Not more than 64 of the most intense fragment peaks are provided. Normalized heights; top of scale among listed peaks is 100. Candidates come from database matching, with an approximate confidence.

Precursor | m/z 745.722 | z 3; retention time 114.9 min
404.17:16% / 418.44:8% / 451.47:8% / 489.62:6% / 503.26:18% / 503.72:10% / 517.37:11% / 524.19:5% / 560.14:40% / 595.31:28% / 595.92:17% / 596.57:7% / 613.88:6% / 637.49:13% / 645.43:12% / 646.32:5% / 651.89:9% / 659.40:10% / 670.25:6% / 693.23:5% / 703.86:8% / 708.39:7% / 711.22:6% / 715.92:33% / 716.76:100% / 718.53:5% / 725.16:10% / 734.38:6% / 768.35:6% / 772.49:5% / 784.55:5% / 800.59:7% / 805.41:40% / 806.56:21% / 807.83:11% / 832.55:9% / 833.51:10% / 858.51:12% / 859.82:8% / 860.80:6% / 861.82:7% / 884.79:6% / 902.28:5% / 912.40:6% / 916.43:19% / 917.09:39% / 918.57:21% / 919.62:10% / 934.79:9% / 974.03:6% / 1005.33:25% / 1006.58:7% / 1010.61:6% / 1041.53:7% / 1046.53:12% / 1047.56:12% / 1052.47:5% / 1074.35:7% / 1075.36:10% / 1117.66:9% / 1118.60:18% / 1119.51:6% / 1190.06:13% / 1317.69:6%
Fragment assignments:
y3 +NDR	404.17
y4 +L	517.37
y5 +Q	645.43
y6 +C[Carbamidomethyl]	805.41
y7 +L	918.57
y8 +Q	1046.53
y9 +A	1117.66
y14²⁺	832.55
b1 +[TMTpro]-I	418.44
b6	858.51
b8 +FL	1118.60
b8²⁺	560.14
b9²⁺ +A	595.31
b10 +Q	1317.69
b10²⁺	659.40
b11²⁺ +L	715.92
b14²⁺ +C[Carbamidomethyl]QL	916.43
b5-NH3	784.55
y5+i	646.32
y6+i	806.56
y7+i	919.62
b8+i	1119.51
Ranked matches: {"[TMTpro]-IGPNDGFLAQLC[Carbamidomethyl]QLNDR": "99%"}
Mods: a TMTpro tag on the N-terminus and carbamidomethylation on C12
Intensity explained: 42%
Bond coverage: 10 of 16
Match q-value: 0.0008
Protein's organism: Mus musculus
Measured neutral mass: 2234.144 Da
Residues whose order the peaks leave open: G2-P3, N4-G6, F7-L8, N15-R17

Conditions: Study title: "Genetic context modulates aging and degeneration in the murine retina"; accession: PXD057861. The sample analysed here came from Mus musculus. Recorded for this sample: material: retina; mixed conditions: nine mouse strains at 4, 12 and 18 months, both sexes, plus pooled carrier channel. Enzyme used for proteolysis: trypsin. Instrument used: Orbitrap Eclipse. Fragmentation used: CID. Fragment tolerance: 0.5 m/z.